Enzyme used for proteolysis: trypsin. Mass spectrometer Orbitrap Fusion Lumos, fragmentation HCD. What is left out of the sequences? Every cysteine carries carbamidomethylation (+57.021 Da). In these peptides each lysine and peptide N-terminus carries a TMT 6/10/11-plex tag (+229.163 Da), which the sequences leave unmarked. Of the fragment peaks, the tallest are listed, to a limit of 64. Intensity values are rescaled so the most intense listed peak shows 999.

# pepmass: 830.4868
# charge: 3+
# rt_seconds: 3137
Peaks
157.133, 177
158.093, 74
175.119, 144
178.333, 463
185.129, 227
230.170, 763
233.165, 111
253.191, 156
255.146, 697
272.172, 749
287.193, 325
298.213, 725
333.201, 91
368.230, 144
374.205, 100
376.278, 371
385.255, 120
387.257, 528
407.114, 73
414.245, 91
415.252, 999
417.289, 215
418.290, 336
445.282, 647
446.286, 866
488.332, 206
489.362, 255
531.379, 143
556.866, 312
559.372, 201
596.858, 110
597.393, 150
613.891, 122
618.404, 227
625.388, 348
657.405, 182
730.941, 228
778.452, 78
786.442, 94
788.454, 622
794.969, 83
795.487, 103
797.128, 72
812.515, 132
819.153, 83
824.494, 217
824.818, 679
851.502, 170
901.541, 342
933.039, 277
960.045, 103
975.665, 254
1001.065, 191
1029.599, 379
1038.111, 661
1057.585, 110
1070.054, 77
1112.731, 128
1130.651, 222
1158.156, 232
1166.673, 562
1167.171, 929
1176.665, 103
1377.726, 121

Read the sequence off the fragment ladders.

The precursor, m/z 830.4868 with charge state 3+, has neutral mass 2488.439 Da.

y series from the C-terminal end, starting value H2O + H+ (19.018):
y1 376.278: +357.260 = K(+229.16)
y2 489.362: +113.084 = L/I
y3 618.404: +129.042 = E
y4 975.665: +357.261 = K(+229.16)
y5 1112.731: +137.066 = H
From the last y ion up to MH+: 1376.71 = an unread stretch

Series: b; read from: N-terminus; start: a proton (1.007):
b1 287.193: +286.186 = G with the terminal +229.16
b2 415.252: +128.059 = Q
b4 625.388: +210.136 = perhaps L/I + P (order unknown)
b5 788.454: +163.066 = Y
b6 901.541: +113.087 = L/I
b7 1029.599: +128.058 = Q
b8 1176.665: +147.066 = F

Across the two ladders, b 1176.665 to the complement of y 1112.731: 201.06 = perhaps N + S (order unknown)

Combined: GQ<gap 210.136>YLQF<gap 201.06>HKELK. These steps give only the mass of each gap. I and L are not distinguished.

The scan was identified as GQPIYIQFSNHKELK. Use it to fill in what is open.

210.136 Da is PI, whose residues add up to 210.137.
201.06 Da is SN, whose residues add up to 201.075.
The peptide's calculated mass is 2488.441 Da.

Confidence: 0.99
Peaks accounted for:
m/z 230.170: cleaved tag
m/z 287.193: b1
m/z 376.278: y1
m/z 387.257: a2
m/z 415.252: b2
m/z 488.332: y4^2+
m/z 489.362: y2
m/z 556.866: y5^2+
m/z 597.393: a4
m/z 613.891: y6^2+
m/z 618.404: y3
m/z 625.388: b4
m/z 657.405: y7^2+
m/z 730.941: y8^2+
m/z 788.454: b5
m/z 794.969: y9^2+
m/z 824.494: precursor-H2O^3+
m/z 824.818: precursor-NH3^3+
m/z 851.502: y10^2+
m/z 901.541: b6
m/z 933.039: y11^2+
m/z 975.665: y4
m/z 1001.065: b13^2+
m/z 1029.599: b7
m/z 1038.111: y13^2+
m/z 1112.731: y5
m/z 1176.665: b8